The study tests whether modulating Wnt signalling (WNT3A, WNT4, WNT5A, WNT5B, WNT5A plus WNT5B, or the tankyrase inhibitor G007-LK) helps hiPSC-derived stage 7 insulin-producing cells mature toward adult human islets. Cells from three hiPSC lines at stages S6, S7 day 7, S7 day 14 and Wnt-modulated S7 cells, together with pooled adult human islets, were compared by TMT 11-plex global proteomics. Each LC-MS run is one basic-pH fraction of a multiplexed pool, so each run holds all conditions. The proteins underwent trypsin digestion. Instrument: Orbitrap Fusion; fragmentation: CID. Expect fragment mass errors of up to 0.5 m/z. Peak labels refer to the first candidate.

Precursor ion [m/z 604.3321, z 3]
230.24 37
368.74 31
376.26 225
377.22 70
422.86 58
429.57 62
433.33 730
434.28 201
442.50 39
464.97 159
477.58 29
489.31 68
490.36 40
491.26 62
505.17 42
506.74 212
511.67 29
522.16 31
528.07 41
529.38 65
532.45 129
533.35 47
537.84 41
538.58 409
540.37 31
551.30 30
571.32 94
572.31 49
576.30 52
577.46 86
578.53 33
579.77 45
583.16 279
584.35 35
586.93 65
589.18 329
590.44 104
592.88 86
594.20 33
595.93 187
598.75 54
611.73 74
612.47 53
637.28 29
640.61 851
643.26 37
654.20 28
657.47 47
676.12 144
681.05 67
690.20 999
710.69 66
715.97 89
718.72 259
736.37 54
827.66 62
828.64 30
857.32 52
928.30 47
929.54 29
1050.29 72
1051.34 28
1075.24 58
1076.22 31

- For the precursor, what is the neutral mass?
  Subtract 1.00728 from the m/z and multiply the result by 3: 1809.974 Da.

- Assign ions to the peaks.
  376.26 y1 +K(+229.16) | 433.33 y2 +G | 532.45 y3 +V | 589.18 y4 +G | 736.37 y5 +F | 442.50 y6 2+ +M(+15.99) | 657.47 b4 | 857.32 b6 +AE | 464.97 b7 2+ +A | 538.58 b8 2+ +M(+15.99) | 640.61 b10 2+ +FG | 690.20 b11 2+ +V | 718.72 b12 2+ +G | 571.32 y4-H2O | 377.22 y1 isotope | 434.28 y2 isotope | 533.35 y3 isotope

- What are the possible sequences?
  (+229.16)-IGEQAEAM(+15.99)FGVGK(+229.16) (confident, 99%)